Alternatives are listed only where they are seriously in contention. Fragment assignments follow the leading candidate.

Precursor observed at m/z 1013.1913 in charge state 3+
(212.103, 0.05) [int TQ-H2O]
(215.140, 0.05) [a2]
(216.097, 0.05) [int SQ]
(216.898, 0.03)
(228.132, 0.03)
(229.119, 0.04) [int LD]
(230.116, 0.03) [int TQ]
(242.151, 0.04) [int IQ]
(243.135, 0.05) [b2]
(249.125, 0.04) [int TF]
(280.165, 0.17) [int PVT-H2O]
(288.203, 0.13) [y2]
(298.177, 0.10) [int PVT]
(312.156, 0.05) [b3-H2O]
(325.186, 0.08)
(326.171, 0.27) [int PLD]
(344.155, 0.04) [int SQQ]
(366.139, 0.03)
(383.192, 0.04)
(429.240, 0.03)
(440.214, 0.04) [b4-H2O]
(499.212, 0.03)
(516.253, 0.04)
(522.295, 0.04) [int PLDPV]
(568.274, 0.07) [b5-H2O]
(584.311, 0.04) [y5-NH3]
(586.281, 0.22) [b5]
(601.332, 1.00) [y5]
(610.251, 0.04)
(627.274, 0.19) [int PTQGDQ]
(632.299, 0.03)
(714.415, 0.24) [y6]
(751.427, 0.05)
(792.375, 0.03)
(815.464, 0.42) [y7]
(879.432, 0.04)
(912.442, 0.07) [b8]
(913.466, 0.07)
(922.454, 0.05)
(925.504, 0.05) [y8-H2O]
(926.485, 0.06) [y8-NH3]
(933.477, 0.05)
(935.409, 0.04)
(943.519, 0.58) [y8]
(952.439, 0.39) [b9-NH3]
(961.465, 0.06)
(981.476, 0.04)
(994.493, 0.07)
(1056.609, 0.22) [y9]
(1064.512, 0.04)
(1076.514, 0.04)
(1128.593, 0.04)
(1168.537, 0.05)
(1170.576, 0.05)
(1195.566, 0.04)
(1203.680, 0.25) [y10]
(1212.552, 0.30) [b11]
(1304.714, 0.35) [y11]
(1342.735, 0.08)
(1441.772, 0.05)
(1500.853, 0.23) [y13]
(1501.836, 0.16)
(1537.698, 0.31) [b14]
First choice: ELSQQPTQGDQPLDPVTFIQTLPSELR
Match probability: 0.99
Other possibilities: none
Bonds covered: 13 of 26; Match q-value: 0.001; Protein match: E3 ubiquitin-protein ligase HUWE1 isoform X1 (huwe1, A0AC58IK23); Protein's organism: Danio rerio; Order taken from the database: E1-L2, S3-Q5, P6-Q8, G9-Q11, P12-D14, P15-V16, P23-E25, L26-R27

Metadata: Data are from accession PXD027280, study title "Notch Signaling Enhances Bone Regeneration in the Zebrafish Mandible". The specimen is from Danio rerio. Sample details: material: regenerating mandible tissue. Digest: trypsin. Instrument used: Q Exactive HF. Fragments with a clear isotope pattern were recalculated as singly charged ions.